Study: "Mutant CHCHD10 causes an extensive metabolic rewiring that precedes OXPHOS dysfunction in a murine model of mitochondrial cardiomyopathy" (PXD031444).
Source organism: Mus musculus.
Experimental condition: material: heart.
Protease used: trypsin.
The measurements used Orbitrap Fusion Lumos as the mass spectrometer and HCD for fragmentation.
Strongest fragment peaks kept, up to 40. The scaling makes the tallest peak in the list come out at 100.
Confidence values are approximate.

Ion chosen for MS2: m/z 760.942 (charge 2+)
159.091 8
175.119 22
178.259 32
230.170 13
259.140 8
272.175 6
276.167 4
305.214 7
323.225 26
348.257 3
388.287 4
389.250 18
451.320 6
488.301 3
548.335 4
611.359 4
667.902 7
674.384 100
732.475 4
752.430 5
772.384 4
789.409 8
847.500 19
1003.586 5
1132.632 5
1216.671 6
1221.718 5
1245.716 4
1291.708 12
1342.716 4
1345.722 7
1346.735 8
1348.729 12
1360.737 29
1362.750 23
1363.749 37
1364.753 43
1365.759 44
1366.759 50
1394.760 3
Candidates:
#1 WLK[TMTpro]DGVELTR	high
Elemental formula: C63[13C]7H114N16[15N]2O19
Calculated monoisotopic mass: 1519.8683 Da
Backbone bonds with an ion: 8 of 9
Species: Mus musculus
Neutral mass: 1519.869 Da
What each peak is:
175.119  y1
276.167  y2
389.250  y3
674.384  y6
789.409  y7
1221.718  y8
611.359  y8 2+
667.902  y9 2+
732.475  b3
847.500  b4
1003.586  b6
1132.632  b7
1245.716  b8
259.140  y2-NH3
772.384  y7-NH3
272.175  a2
752.430  precursor-NH3 2+
159.091  immonium W
305.214  cleaved tag